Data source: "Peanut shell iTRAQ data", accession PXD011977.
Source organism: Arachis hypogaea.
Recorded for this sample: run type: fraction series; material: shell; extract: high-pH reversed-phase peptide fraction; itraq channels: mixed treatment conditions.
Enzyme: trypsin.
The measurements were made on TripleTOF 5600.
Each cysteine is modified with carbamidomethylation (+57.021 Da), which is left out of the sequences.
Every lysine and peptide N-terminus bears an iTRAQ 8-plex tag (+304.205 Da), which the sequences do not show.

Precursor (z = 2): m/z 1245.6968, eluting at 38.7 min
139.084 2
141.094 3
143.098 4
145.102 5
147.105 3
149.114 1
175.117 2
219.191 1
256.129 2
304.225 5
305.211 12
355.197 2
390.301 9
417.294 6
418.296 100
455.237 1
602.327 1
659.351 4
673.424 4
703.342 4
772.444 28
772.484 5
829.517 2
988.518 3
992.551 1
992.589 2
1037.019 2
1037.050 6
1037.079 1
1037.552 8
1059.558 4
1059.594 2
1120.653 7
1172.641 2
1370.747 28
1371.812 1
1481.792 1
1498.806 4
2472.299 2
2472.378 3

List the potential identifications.
- IPSAVGYQPTLATDLGGLQER - 99%

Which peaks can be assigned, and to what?
| m/z | ion |
|---|---|
| 175.117 | y1 |
| 390.301 | a1 |
| 418.296 | b1 |
| 602.327 | y5 |
| 659.351 | y6 |
| 673.424 | b4 |
| 772.444 | y7 |
| 772.484 | b5 |
| 829.517 | b6 |
| 988.518 | y9 |
| 992.589 | b7 |
| 1037.019 | y20^2 |
| 1059.558 | y10 |
| 1120.653 | b8 |
| 1172.641 | y11 |
| 1370.747 | y13 |
| 1481.792 | y14-17 |
| 1498.806 | y14 |

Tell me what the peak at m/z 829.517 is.
The peak at m/z 829.517 comes from b6, that is, the first 6 residues (IPSAVG), charge 1+.

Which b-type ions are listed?
b1, b4, b5, b6, b7 and b8.

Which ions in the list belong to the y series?
y1, y5, y6, y7, y9, y10, y11, y13, y14 and y20.

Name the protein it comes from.
ATP synthase subunit beta (Ahy_B09g099922, A0A444XW75), residues 366 to 386 (not unique: other genes encoding it, 1).